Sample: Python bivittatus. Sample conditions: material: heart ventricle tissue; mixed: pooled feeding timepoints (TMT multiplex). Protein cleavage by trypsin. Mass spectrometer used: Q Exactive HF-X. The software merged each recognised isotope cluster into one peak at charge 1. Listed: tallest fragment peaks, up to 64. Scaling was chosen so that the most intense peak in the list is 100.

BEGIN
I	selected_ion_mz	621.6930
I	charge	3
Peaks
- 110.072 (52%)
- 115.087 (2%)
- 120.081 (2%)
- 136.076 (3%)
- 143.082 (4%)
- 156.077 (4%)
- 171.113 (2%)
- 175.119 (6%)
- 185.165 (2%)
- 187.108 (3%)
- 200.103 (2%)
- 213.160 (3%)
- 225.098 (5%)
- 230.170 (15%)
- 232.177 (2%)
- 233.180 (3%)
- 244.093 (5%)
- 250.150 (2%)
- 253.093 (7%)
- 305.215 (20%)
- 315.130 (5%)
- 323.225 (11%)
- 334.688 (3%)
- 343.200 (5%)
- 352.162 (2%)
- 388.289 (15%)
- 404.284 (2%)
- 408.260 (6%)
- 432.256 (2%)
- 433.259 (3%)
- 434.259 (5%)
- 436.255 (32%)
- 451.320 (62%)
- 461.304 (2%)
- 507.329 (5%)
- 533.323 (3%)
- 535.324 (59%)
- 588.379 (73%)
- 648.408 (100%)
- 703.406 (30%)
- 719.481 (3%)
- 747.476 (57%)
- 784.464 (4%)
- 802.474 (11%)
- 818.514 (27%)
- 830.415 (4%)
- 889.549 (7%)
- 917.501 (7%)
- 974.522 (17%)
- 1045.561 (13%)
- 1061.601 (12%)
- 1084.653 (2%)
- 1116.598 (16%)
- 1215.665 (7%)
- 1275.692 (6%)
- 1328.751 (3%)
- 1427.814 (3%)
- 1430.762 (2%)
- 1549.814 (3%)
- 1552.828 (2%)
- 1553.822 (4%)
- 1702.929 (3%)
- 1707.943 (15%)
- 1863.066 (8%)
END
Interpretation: (tmtpro)-MVLVAAGDVDHK(tmtpro)
Match confidence: 99%
Modified residues: a TMTpro tag on the N-terminus and a TMTpro tag on K12
Elemental formula: C70[13C]14H141N17[15N]4O23S
Share of listed intensity explained: 85%
From protein: Cytochrome b-c1 complex subunit 1, mitochondrial (LOC103055348, A0A9F2MWI5)
Location: 230-241
Measured neutral mass: 1862.057 Da
Residues whose order the peaks leave open: none
Interpreted peaks:
ion	m/z
Imm-H	110.072
internal-AA-CO	115.087
internal-AA	143.082
internal-VA	171.113
internal-VL-CO	185.165
internal-AAG	200.103
internal-VL	213.160
internal-DH-CO	225.098
internal-AGD	244.093
internal-DH	253.093
intact tag	305.215
internal-AAGD	315.130
y3-H2O++	343.200
internal-VDH	352.162
a1	408.260
b1	436.255
y1	451.320
a2	507.329
b2	535.324
y2	588.379
b3	648.408
y3	703.406
a4	719.481
b4	747.476
y4-H2O	784.464
y4	802.474
b5	818.514
b6	889.549
y5	917.501
y6	974.522
y7	1045.561
b8	1061.601
y8	1116.598
y9	1215.665
b10	1275.692
y10	1328.751
y11	1427.814
p	1863.066